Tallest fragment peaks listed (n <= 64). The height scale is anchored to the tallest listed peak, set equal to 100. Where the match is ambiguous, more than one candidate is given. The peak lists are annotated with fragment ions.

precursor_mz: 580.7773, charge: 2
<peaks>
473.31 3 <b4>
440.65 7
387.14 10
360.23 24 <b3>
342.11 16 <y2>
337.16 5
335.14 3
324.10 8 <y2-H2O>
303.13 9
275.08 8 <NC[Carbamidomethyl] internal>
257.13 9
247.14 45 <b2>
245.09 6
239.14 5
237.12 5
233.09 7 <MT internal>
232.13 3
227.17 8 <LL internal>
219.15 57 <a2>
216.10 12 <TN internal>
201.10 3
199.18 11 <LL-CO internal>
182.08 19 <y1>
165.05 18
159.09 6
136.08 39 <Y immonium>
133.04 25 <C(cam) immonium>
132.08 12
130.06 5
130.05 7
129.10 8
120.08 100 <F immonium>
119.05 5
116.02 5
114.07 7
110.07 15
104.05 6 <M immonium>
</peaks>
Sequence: FVLLMTNC[Carbamidomethyl]Y
Match confidence: 0.99
Monoisotopic mass: 1159.5406 Da | Mass error: -0.5 ppm | Bond coverage: 5 of 8 | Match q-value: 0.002 | Residues the ladder does not order: F1-V2, M5-N7

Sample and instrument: Sample: Rattus norvegicus. The digesting enzyme was trypsin.